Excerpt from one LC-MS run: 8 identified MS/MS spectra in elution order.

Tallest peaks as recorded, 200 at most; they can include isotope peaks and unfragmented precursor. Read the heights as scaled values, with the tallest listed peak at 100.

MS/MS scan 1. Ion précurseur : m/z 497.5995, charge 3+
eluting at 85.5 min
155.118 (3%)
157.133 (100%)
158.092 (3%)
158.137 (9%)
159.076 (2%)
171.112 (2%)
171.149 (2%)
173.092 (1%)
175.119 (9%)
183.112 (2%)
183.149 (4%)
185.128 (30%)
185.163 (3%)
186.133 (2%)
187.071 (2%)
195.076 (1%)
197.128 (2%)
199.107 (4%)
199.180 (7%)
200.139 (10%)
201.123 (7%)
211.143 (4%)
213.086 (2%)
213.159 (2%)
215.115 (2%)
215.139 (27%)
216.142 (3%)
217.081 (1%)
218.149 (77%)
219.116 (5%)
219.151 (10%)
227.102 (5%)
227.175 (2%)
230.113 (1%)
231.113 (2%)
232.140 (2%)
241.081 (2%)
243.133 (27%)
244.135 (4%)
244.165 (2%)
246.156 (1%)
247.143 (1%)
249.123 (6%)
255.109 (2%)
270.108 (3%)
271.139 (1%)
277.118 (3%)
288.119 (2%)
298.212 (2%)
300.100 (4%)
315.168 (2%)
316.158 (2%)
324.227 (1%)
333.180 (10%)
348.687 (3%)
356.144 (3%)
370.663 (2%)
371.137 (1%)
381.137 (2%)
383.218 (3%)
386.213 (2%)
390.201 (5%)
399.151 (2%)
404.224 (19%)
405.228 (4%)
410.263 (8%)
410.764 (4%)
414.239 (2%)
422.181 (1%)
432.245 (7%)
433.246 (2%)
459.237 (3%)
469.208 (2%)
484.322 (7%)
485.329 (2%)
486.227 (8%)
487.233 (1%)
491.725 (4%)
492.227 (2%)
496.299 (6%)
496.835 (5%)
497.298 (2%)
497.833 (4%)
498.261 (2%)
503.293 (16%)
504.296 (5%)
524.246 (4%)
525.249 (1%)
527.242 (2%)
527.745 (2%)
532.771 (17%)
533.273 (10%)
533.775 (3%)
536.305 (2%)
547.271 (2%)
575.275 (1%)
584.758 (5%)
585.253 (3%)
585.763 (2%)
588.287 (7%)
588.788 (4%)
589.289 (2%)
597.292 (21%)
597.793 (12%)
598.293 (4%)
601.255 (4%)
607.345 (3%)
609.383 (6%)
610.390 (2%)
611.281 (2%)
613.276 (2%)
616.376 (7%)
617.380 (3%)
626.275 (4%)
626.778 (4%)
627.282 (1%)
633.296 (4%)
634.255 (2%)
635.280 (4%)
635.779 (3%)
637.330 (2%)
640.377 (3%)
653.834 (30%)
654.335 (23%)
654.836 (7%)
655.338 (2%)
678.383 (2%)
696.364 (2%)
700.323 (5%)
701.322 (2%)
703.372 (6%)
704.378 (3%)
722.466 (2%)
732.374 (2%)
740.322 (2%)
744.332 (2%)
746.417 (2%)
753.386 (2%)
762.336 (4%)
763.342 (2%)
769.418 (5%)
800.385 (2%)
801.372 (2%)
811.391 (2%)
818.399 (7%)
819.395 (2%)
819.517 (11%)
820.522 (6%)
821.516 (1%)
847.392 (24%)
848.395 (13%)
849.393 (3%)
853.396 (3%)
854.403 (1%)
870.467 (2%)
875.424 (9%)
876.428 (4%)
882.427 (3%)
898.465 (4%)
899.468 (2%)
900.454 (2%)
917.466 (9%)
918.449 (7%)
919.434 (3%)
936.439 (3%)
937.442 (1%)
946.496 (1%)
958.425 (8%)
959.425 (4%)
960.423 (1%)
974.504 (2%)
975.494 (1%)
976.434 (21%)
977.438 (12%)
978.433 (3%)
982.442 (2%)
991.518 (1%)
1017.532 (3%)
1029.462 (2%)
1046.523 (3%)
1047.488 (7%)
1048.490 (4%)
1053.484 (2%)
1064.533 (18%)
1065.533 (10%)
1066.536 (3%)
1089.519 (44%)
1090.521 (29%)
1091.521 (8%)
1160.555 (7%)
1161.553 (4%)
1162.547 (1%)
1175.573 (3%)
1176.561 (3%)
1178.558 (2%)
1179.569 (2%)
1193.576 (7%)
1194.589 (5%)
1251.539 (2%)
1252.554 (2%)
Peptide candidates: {"AIIEFVDRDVDAK": "99%"}
Mods: none; Mass error: -0.7 ppm; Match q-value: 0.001; Protein's organism: Ruegeria pomeroyi; Order not fixed by the main ion series: A1-I2, A12-K13
Assignments: 157.133 = a2, 158.137 = a2 iso1, 159.076 = DA-CO internal, 185.128 = b2, 186.133 = b2 iso1, 187.071 = DA internal, 199.180 = II-CO internal, 200.139 = y2-H2O, 201.123 = y2-NH3, 215.139 = IE-CO internal, 216.142 = IE-CO internal iso1, 218.149 = y2, 219.151 = y2 iso1, 227.175 = II internal, 243.133 = IE internal, 244.135 = IE internal iso1, 247.143 = FV internal, 249.123 = EF-CO internal, 277.118 = EF internal, 298.212 = b3, 315.168 = y3-H2O, 333.180 = y3, 390.201 = IEF internal, 414.239 = y4-H2O, 432.245 = y4, 433.246 = y4 iso1, 459.237 = y8++, 486.227 = VDRD internal, 487.233 = VDRD internal iso1, 532.771 = y9++, 533.273 = y9++ iso1, 533.775 = y9++ iso2, 547.271 = y5, 588.287 = y10-H2O++, 588.788 = y10-H2O++ iso1, 589.289 = y10-H2O++ iso2, 597.292 = y10++, 597.793 = y10++ iso1, 598.293 = y10++ iso2, 653.834 = y11++, 654.335 = y11++ iso1, 654.836 = y11++ iso2, 655.338 = y11++ iso3, 703.372 = y6, 704.378 = y6 iso1, 800.385 = y7-H2O, 801.372 = y7-NH3, 818.399 = y7, 819.395 = y7 iso1, 917.466 = y8, 1046.523 = y9-H2O, 1064.533 = y9, 1065.533 = y9 iso1, 1066.536 = y9 iso2, 1175.573 = y10-H2O, 1176.561 = y10-NH3, 1193.576 = y10, 1194.589 = y10 iso1

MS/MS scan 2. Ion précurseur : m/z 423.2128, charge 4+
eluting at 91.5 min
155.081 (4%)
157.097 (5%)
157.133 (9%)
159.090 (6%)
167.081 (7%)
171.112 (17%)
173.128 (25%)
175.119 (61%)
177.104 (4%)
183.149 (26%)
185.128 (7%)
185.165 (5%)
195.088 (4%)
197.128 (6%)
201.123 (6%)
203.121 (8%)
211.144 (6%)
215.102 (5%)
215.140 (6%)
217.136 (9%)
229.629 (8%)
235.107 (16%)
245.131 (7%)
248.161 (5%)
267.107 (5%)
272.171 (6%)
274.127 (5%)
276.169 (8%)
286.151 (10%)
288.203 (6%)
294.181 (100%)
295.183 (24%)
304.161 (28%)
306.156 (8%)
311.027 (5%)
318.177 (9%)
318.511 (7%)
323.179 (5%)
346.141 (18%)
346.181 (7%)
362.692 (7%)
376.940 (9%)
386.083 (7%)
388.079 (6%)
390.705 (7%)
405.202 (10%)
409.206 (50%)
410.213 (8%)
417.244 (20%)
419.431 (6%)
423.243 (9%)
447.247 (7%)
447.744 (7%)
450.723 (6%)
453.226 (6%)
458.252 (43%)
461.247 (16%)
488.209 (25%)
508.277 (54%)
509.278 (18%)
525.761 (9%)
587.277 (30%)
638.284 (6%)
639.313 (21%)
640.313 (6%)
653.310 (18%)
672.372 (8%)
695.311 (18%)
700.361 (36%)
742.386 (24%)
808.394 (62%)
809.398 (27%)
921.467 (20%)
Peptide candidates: {"KHQDEIGLEMVDFK with an M+1 precursor": "99%"}
Mods: none; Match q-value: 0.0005; Protein's organism: Ruegeria pomeroyi; Order not fixed by the main ion series: K1-E5, I6-G7, F13-K14
Assignments: 276.169 = y2-H2O, 294.181 = y2, 295.183 = y2 iso1, 346.141 = MVD internal, 409.206 = y3, 410.213 = y3 iso1, 461.247 = b8++, 508.277 = y4, 509.278 = y4 iso1, 525.761 = b9++, 638.284 = b5, 639.313 = y5, 640.313 = y5 iso1, 808.394 = b7, 809.398 = b7 iso1, 921.467 = b8

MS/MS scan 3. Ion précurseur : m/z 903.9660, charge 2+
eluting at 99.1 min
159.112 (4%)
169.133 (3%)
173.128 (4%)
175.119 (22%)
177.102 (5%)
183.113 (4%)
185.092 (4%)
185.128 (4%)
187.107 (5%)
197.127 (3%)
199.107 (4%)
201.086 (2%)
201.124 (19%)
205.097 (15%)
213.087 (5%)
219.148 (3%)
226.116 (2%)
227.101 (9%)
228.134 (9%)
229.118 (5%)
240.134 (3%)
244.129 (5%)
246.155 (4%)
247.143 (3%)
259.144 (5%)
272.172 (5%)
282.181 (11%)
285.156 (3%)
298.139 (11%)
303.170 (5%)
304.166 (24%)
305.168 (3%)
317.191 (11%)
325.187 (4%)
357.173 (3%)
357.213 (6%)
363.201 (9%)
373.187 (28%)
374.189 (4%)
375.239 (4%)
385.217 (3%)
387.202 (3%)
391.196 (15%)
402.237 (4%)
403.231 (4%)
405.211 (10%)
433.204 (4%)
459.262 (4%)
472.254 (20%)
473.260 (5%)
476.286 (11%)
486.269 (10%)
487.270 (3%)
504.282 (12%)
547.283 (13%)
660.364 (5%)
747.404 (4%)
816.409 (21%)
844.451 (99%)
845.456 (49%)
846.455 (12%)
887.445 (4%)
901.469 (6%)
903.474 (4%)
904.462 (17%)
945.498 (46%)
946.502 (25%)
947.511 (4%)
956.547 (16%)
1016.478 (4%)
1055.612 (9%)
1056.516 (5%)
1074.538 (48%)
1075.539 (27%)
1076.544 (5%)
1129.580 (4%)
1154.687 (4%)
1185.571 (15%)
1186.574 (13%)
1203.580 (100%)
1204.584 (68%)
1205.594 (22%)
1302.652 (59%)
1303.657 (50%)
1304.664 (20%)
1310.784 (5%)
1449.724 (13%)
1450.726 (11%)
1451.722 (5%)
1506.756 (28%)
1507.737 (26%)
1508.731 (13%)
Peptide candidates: {"LSVGFVEETPSITEAAR with an M+1 precursor": "99%"}
Mods: none; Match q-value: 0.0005; Protein's organism: Ruegeria pomeroyi; Order not fixed by the main ion series: L1-S2, T13-E14
Assignments: 159.112 = SV-CO internal, 173.128 = a2, 175.119 = y1, 177.102 = GF-CO internal, 183.113 = b2-H2O, 185.092 = PS internal, 187.107 = SV internal, 199.107 = TP internal, 201.086 = EA internal, 201.124 = b2, 205.097 = GF internal, 219.148 = FV-CO internal, 229.118 = VE internal, 244.129 = SVG internal, 246.155 = y2, 247.143 = FV internal, 282.181 = b3-H2O, 304.166 = VGF internal, 305.168 = VGF internal iso1, 317.191 = y3, 357.213 = b4, 391.196 = SVGF internal, 403.231 = VGFV internal, 476.286 = a5, 486.269 = b5-H2O, 487.270 = b5-H2O iso1, 504.282 = b5, 547.283 = y5, 660.364 = y6, 747.404 = y7, 844.451 = y8, 845.456 = y8 iso1, 846.455 = y8 iso2, 945.498 = y9, 946.502 = y9 iso1, 947.511 = y9 iso2, 1074.538 = y10, 1075.539 = y10 iso1, 1076.544 = y10 iso2, 1185.571 = y11-H2O, 1186.574 = y11-H2O iso1, 1203.580 = y11, 1204.584 = y11 iso1, 1205.594 = y11 iso2, 1302.652 = y12, 1303.657 = y12 iso1, 1304.664 = y12 iso2, 1449.724 = y13, 1450.726 = y13 iso1, 1451.722 = y13 iso2, 1506.756 = y14

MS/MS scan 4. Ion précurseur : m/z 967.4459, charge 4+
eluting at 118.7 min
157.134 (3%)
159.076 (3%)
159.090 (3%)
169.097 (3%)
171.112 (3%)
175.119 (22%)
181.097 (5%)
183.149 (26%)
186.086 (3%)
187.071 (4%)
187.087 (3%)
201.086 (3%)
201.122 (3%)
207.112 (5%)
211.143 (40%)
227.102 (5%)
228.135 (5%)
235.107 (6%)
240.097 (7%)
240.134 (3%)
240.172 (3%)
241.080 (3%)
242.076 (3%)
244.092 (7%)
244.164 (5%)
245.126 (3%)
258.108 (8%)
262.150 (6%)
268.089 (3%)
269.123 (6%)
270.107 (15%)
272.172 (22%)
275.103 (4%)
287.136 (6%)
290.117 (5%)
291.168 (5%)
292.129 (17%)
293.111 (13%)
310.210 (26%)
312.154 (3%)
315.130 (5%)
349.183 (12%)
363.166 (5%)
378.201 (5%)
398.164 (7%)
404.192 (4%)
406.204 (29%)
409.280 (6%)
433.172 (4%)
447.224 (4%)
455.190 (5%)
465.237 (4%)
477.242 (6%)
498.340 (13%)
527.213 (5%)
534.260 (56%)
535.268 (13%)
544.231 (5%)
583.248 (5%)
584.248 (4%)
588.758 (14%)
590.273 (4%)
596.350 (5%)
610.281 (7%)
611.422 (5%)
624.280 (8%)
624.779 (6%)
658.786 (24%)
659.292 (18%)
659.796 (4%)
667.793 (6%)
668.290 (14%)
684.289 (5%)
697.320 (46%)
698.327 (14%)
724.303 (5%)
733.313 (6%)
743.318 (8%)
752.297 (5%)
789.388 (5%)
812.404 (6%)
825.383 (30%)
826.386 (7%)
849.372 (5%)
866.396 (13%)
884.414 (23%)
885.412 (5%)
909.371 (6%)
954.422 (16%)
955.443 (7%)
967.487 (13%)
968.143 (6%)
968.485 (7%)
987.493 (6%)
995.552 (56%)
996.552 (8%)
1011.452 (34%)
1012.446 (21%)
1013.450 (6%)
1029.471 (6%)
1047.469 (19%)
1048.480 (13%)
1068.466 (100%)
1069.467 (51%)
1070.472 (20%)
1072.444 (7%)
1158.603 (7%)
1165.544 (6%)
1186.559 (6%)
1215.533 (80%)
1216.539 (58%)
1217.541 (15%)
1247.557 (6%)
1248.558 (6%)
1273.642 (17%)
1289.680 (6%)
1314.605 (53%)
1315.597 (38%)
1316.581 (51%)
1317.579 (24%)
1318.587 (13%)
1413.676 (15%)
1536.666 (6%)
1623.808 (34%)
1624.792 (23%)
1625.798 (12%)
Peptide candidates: {"GPDGQQTSIYEASMAYQEQGTPLVVFGGEQYGAGSSR with an M+1 precursor": "98%"}
Mods: none; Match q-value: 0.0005; Protein's organism: Ruegeria pomeroyi; Order not fixed by the main ion series: G1-D3, G4-Q5, S8-I9, E11-A12, S13-A15, Y16-T21, P22-L23
Assignments: 159.076 = AS internal, 175.119 = y1, 183.149 = PL-CO internal, 186.086 = GQ internal, 187.071 = GE internal, 201.086 = EA internal, 201.122 = SI internal, 207.112 = AY-CO internal, 211.143 = PL internal, 235.107 = AY internal, 240.097 = QE-H2O internal, 244.092 = GGE internal, 245.126 = y2-NH3, 258.108 = QE internal, 262.150 = y2, 269.123 = QGT-H2O internal, 270.107 = b3, 275.103 = YE-H2O internal, 287.136 = QGT internal, 290.117 = ASM internal, 292.129 = YQ internal, 293.111 = YE internal, 310.210 = PLV internal, 315.130 = EQG internal, 349.183 = y3, 363.166 = AYQ internal, 398.164 = PDGQ internal, 404.192 = y8-H2O++, 406.204 = y4, 409.280 = PLVV internal, 455.190 = b5, 477.242 = y5, 534.260 = y6, 535.268 = y6 iso1, 583.248 = b6, 584.248 = b6 iso1, 684.289 = b7, 697.320 = y7, 698.327 = y7 iso1, 812.404 = y16++, 825.383 = y8, 826.386 = y8 iso1, 866.396 = b9-H2O, 884.414 = b9, 885.412 = b9 iso1, 954.422 = y9, 1011.452 = y10, 1029.471 = b10-H2O, 1047.469 = b10, 1048.480 = b10 iso1, 1068.466 = y11, 1069.467 = y11 iso1, 1070.472 = y11 iso2, 1165.544 = y22++, 1215.533 = y12, 1216.539 = y12 iso1, 1217.541 = y12 iso2, 1247.557 = b12, 1248.558 = b12 iso1, 1314.605 = y13, 1315.597 = y13 iso1, 1316.581 = b13-H2O, 1317.579 = b13-H2O iso1, 1318.587 = b13-H2O iso2, 1413.676 = y14, 1536.666 = b15, 1623.808 = y16

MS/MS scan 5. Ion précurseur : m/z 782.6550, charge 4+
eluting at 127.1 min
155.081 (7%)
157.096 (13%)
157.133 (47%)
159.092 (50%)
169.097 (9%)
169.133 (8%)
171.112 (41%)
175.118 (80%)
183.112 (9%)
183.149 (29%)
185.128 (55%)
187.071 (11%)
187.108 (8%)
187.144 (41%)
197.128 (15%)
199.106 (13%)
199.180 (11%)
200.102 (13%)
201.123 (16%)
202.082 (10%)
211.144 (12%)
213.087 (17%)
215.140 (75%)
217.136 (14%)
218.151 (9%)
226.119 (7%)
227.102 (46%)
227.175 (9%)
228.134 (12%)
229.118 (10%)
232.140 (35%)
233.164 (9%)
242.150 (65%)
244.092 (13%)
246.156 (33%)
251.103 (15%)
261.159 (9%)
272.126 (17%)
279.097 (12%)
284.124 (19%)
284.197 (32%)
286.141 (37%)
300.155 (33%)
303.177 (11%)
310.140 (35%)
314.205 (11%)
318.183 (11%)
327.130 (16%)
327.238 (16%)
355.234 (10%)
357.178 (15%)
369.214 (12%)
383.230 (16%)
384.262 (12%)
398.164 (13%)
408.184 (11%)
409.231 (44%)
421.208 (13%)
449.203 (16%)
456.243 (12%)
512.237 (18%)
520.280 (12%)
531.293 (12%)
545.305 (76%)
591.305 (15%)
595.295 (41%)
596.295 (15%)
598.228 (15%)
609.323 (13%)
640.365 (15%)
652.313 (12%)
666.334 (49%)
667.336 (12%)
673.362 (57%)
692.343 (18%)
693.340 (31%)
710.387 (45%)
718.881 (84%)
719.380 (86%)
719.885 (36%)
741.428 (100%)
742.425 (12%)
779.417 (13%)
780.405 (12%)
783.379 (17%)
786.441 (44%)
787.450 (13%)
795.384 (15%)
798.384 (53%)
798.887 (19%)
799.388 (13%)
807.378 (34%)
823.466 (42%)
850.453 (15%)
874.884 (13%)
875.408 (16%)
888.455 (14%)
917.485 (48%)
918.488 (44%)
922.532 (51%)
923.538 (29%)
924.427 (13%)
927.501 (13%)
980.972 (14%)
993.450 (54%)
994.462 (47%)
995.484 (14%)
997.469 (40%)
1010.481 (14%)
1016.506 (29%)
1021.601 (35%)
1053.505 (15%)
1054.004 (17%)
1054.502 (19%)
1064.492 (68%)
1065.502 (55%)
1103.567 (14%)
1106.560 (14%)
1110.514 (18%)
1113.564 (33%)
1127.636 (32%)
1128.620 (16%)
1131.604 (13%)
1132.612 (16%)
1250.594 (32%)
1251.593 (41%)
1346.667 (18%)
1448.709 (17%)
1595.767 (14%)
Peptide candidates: {"KALAPNDLVVPEGLDFTAYDFALAGEPHR with an M+1 precursor": "90%"}
Mods: none; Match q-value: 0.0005; Protein's organism: Ruegeria pomeroyi; Order not fixed by the main ion series: K1-A4, P5-D7, P11-T17, A18-F21, G25-E26, P27-H28
Assignments: 175.118 = y1, 183.112 = b2-NH3, 199.106 = y5+++, 384.262 = b4, 409.231 = y3, 595.295 = y5, 596.295 = y5 iso1, 666.334 = y6, 667.336 = y6 iso1, 710.387 = b7, 779.417 = y7, 823.466 = b8, 850.453 = y8, 917.485 = b18-H2O++, 922.532 = b9, 923.538 = b9 iso1, 1021.601 = b10, 1053.505 = y19++, 1054.004 = y19++ iso1, 1054.502 = y19++ iso2, 1346.667 = y12

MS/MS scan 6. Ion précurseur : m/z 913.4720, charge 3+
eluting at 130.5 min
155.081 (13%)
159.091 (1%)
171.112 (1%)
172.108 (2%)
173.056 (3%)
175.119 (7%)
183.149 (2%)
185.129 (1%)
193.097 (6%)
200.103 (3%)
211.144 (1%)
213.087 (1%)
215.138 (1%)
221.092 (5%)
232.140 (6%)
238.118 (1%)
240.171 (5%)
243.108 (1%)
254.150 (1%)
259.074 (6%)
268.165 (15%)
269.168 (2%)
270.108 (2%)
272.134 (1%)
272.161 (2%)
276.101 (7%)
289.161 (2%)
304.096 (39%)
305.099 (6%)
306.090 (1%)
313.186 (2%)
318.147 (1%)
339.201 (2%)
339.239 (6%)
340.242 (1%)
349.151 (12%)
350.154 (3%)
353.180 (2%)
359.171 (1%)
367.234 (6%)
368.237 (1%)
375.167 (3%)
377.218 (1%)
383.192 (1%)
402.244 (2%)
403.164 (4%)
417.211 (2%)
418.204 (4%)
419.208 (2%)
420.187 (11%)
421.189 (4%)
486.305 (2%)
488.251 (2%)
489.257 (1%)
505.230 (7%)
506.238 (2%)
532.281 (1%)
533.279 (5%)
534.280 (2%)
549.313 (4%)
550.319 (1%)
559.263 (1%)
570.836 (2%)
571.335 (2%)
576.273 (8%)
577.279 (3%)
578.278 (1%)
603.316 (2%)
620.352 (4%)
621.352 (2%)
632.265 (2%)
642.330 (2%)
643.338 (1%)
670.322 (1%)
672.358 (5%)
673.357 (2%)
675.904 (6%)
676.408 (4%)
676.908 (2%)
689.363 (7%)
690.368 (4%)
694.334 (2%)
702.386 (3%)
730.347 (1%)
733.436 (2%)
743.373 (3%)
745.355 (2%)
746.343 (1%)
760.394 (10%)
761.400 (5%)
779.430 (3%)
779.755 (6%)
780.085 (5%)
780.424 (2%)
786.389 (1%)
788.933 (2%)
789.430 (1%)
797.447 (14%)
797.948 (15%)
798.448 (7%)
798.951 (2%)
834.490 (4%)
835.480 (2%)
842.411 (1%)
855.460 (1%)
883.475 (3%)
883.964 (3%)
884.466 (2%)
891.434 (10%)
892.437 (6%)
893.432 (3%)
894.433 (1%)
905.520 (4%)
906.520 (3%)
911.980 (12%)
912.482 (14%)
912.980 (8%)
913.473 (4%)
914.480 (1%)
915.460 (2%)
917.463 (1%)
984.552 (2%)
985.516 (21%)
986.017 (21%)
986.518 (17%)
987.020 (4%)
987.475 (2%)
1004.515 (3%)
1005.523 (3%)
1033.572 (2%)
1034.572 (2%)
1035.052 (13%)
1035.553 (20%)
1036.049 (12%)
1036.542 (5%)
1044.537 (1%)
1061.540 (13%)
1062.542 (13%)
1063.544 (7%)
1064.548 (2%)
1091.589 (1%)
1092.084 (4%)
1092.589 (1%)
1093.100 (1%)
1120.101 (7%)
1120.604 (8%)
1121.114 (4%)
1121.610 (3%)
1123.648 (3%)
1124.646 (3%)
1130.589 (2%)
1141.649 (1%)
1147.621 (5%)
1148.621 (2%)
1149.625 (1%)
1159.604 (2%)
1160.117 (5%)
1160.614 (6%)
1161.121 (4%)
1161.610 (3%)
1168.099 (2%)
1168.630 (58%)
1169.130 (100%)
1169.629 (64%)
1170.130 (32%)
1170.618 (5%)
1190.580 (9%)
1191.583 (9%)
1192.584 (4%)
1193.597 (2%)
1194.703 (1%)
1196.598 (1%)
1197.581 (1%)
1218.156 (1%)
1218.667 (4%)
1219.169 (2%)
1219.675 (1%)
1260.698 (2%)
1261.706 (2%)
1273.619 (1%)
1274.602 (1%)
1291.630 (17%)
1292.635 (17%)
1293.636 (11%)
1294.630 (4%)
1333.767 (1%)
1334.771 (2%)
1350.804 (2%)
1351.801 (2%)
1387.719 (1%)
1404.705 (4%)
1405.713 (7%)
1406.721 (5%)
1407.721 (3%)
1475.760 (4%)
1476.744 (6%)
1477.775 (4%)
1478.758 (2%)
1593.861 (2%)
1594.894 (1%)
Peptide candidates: {"TGLLM[+15.9949]AVSQDSGQTALNQATLAFLNR with an M+2 precursor": "90%"}
Mods: oxidation on M5; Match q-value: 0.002; Protein's organism: Ruegeria pomeroyi; Order not fixed by the main ion series: T1-L3, L4-M5, S8-A15
Assignments: 175.119 = y1, 254.150 = b3-H2O, 272.134 = y2-NH3, 272.161 = b3, 289.161 = y2, 367.234 = b4-H2O, 368.237 = b4-H2O iso1, 402.244 = y3, 532.281 = b5, 549.313 = y4, 550.319 = y4 iso1, 603.316 = b6, 620.352 = y5, 621.352 = y5 iso1, 702.386 = b7, 733.436 = y6, 834.490 = y7, 905.520 = y8, 906.520 = y8 iso1, 1033.572 = y9, 1034.572 = y9 iso1, 1130.589 = y10-NH3, 1147.621 = y10, 1148.621 = y10 iso1, 1149.625 = y10 iso2, 1260.698 = y11, 1261.706 = y11 iso1

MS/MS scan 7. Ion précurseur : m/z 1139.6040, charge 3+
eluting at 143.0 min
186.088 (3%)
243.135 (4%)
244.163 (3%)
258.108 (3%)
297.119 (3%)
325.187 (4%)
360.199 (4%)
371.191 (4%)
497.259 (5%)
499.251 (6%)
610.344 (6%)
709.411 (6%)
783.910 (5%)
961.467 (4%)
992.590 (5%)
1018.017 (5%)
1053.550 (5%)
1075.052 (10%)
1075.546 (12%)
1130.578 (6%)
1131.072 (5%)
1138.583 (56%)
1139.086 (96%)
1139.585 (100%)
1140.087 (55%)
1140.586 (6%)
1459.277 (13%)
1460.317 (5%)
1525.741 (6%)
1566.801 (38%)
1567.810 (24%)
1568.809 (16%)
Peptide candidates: {"LEQGAPLLSDELLGDILAPTC[+57.0215]TDALVVLHQGR with an M+2 precursor": "90%"}
Mods: carbamidomethylation on C21; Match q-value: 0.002; Protein's organism: Ruegeria pomeroyi; Order not fixed by the main ion series: L1-E2, G4-A5, P6-A18, P19-D23, A24-V26, Q30-R32
Assignments: 186.088 = QG internal, 243.135 = b2, 258.108 = EQ internal, 360.199 = y3, 371.191 = b3, 497.259 = y4, 499.251 = b5, 610.344 = y5, 709.411 = y6, 783.910 = y14++, 992.590 = y9, 1566.801 = y14, 1567.810 = y14 iso1, 1568.809 = y14 iso2

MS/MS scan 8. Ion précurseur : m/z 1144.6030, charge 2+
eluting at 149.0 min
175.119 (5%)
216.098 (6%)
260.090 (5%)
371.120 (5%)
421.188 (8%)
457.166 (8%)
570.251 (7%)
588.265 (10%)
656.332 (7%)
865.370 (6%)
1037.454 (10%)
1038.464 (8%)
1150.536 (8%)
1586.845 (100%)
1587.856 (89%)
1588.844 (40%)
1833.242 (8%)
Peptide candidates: {"LSQSGDIPILLLTALSEDMDR with an M+1 precursor": "90%"}
Mods: none; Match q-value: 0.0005; Protein's organism: Ruegeria pomeroyi; Order not fixed by the main ion series: L1-D6, P8-L11, T13-A14, L15-D18, M19-D20
Assignments: 175.119 = y1, 216.098 = SQ internal, 421.188 = y3, 570.251 = b6-H2O, 588.265 = b6, 865.370 = y7, 1037.454 = y9, 1038.464 = y9 iso1, 1150.536 = y10, 1586.845 = y14, 1587.856 = y14 iso1

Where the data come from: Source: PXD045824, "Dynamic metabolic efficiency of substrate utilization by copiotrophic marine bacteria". Species listed for the study: Alteromonas macleodii and Ruegeria pomeroyi DSS-3. Digestion protease: trypsin. Instrument of acquisition: Orbitrap Fusion.